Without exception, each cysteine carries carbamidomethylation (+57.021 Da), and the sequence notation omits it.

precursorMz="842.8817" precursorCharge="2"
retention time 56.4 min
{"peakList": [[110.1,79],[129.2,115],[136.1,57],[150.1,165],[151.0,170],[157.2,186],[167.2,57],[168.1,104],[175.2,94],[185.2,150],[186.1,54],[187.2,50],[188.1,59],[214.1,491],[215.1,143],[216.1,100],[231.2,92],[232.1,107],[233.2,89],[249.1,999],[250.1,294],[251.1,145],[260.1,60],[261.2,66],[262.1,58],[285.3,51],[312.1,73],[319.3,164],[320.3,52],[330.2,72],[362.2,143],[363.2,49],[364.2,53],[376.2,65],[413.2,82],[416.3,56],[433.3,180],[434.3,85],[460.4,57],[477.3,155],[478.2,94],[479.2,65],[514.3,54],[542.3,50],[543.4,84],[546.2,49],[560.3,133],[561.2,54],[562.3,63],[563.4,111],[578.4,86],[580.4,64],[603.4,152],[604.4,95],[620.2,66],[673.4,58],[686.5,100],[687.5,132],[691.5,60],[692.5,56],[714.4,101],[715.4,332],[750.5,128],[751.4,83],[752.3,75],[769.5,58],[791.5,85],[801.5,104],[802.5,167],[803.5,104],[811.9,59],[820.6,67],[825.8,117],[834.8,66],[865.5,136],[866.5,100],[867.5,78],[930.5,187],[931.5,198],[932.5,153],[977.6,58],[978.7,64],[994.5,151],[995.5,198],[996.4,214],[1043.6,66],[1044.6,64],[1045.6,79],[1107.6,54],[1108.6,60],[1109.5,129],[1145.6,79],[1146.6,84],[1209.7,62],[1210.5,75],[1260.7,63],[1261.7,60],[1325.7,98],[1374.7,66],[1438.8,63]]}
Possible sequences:
#1 TM(+15.99)IDTIEDM(+15.99)GINSGR 99%
Mods: oxidation on M2 and oxidation on M9; Chemical formula: C66H113N19O28S2; Theoretical neutral mass: 1683.7444 Da; Intensity explained: 34%; Bond coverage: 12 of 14; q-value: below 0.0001; Measured neutral mass: 1683.749 Da; Residues the ladder does not order: T1-M2, G10-I11
Assigned peaks: 157.2: y(1)-18, 175.2: y(1), 214.1: y(2)-18, 231.2: b(2)-18, 232.1: y(2), 249.1: b(2), 319.3: y(3), 362.2: b(3), 363.2: b(3)+i, 416.3: y(4)-17, 433.3: y(4), 477.3: b(4), 560.3: b(5)-18, 561.2: b(5)-18+i, 578.4: b(5), 603.4: y(6), 673.4: b(6)-18, 691.5: b(6), 750.5: y(7), 820.6: b(7), 865.5: y(8), 994.5: y(9), 1107.6: y(10)

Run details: Sample source (organism): Salmonella phage SPN3US. Digestion was done with trypsin. The peptides were measured on Orbitrap Fusion Lumos. MS2 resolution: low (0.5 m/z tolerance).